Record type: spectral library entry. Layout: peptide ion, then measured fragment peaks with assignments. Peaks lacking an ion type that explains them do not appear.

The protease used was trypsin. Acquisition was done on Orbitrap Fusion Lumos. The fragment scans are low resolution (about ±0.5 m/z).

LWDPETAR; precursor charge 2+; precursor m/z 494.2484
175.2 17 y1
272.2 133 a2
287.3 38 y5(2+)
300.2 99 b2
347.2 29 y3
415.3 61 b3
476.3 28 y4
556.4 24 y5-NH3
573.4 999 y5
670.4 26 y6-H2O
688.4 593 y6
874.4 164 y7
Chance of being right: 99%

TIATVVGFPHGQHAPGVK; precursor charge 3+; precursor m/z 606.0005
187.2 423 a2
215.1 173 b2
369.3 66 b4-H2O
400.3 213 y4
514.5 331 y10(2+)
616.5 386 y12(2+)
666.1 551 y13(2+)
715.7 244 y14(2+)
766.2 336 y15(2+)
792.7 263 y16-H2O(2+)
793.5 137 y8
801.7 999 y16(2+)
858.2 71 y17(2+)
1027.5 641 y10
1174.7 79 y11
1231.7 192 y12
Chance of being right: 99%

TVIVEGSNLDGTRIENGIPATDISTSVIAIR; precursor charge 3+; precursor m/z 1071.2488
201.2 72 b2
314.3 79 b3
672.6 114 y13(2+)
759.5 55 y7
846.6 149 y8
959.7 142 y9
1074.7 88 y10
1092.9 228 y21(2+)
1150.4 79 y22(2+)
1157.7 46 y11-H2O
1175.8 135 y11
1206.9 59 y23(2+)
1246.8 86 y12
1264.0 76 y24(2+)
1307.5 102 y25(2+)
1326.7 111 y13-NH3 or y26-H2O(2+)
1336.0 345 y26(2+)
1343.8 999 y13
1391.5 105 y27-H2O(2+)
1400.5 331 y27(2+)
1450.0 277 y28(2+)
1456.8 92 y14
1506.6 144 y29(2+)
1555.9 74 y30(2+)
1584.9 46 b15
1755.9 68 b17
1841.0 162 a18
1869.0 217 b18
Chance of being right: 99%

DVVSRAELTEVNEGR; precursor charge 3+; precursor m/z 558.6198
187.2 155 a2
475.3 146 y4
477.5 37 b9-H2O(2+)
486.3 39 b9(2+)
574.4 191 y5
637.6 35 y11(2+)
672.0 84 y12-H2O(2+)
681.1 299 y12(2+)
703.4 172 y6
721.7 178 y13-H2O(2+) or b13(2+)
730.6 999 y13(2+)
739.5 40 b7-H2O
757.4 162 b7
787.4 35 y7-NH3
804.4 119 y7
870.5 125 b8
917.5 35 y8
953.5 74 b9-H2O
971.5 52 b9
1100.6 111 b10
Chance of being right: 99%